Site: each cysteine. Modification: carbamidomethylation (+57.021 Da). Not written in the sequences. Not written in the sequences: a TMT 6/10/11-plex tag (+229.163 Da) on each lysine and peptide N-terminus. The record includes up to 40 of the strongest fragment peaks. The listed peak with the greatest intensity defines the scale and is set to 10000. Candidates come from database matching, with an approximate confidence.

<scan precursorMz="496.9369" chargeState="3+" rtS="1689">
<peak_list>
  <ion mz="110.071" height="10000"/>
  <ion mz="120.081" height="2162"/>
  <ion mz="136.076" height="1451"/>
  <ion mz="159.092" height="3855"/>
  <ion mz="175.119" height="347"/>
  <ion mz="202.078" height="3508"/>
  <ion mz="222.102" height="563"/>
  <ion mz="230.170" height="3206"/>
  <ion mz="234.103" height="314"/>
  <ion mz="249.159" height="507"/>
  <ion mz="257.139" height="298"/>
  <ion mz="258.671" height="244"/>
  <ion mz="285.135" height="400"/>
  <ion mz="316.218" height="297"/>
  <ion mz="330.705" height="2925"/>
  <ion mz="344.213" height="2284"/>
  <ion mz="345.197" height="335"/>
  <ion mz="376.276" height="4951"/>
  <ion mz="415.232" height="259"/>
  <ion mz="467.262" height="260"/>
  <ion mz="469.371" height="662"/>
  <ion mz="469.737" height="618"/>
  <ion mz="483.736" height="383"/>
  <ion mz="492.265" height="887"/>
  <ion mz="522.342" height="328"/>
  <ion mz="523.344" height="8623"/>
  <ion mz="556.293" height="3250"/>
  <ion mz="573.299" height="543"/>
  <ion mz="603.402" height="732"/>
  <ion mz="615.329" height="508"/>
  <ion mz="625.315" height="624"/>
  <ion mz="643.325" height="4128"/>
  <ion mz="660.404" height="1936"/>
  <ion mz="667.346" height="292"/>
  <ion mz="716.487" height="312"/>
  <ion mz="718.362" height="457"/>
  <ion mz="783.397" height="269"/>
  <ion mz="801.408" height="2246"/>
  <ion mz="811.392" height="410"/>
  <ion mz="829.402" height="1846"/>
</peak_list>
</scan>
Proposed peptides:
* NPDSWHFK (high)
PTMs: only the fixed ones | Bonds covered: 6 of 7 | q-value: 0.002 | Observed mass: 1487.789 Da | Residues whose order the peaks leave open: P2-D3
Ion assignments: 376.276 (y1); 523.344 (y2); 660.404 (y3); 330.705 (y3++); 467.262 (y5++); 573.299 (y7++); 344.213 (b1); 556.293 (b3); 643.325 (b4); 829.402 (b5); 483.736 (b6++); 415.232 (y4-NH3++); 625.315 (b4-H2O); 811.392 (b5-H2O); 316.218 (a1); 615.329 (a4); 801.408 (a5); 257.139 (int HF-CO); 285.135 (int HF); 110.071 (H immonium); 120.081 (F immonium); 159.092 (W immonium); 230.170 (tag ion)

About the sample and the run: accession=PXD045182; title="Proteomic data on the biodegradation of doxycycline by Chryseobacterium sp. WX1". The sample was sourced from Chryseobacterium sp. P567. Recorded for this sample: strain: WX1; material: cells; time: 24 h; medium: doxycycline degradation medium. The peptides come from proteins digested with trypsin. Fragmentation by HCD; spectra measured on Orbitrap Exploris 480.